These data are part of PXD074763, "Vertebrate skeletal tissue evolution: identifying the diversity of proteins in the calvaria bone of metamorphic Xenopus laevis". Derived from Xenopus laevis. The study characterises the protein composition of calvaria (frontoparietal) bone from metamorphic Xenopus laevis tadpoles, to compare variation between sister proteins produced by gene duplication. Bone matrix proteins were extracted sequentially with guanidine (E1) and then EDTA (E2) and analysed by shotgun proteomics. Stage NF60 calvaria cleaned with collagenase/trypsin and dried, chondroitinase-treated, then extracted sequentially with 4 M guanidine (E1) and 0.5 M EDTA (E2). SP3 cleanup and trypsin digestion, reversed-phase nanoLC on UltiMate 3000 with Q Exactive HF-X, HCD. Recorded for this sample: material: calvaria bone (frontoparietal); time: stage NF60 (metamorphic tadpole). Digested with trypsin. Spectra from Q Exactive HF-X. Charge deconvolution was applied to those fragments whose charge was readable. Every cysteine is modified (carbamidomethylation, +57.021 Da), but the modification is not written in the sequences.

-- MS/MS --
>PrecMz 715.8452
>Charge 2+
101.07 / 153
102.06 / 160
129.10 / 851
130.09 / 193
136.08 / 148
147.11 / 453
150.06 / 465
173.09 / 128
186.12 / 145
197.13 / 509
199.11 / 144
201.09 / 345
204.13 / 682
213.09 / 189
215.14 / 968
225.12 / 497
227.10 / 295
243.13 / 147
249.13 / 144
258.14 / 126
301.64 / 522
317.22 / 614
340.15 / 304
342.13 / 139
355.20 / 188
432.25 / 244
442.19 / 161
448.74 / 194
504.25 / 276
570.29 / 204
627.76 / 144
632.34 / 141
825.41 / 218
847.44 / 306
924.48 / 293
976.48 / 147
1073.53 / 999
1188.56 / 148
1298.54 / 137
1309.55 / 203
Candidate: EIDPESQKPSAVM - firm, 99%
PTMs: none | Calculated mass: 1429.6759 Da | Precursor mass error: -0.0 ppm | Matched intensity: 46% | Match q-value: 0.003 | Organism: Xenopus laevis | Cleavage: one end was not made by the enzyme | Residues whose order the peaks leave open: E1-I2, S6-Q7, P9-A11
Fragment matches: 101.07 -> immonium Q; 102.06 -> a1+; 150.06 -> y1+; 215.14 -> a2+; 225.12 -> b2-H2O+; 243.13 -> b2+; 249.13 -> y2+; 258.14 -> internal SAV; 340.15 -> b3-H2O+; 342.13 -> internal DPE; 355.20 -> internal PSAV; 442.19 -> internal PESQ; 504.25 -> y5+; 570.29 -> internal PESQK; 632.34 -> y6+; 847.44 -> y8+; 976.48 -> y9+; 1073.53 -> y10+; 1188.56 -> y11+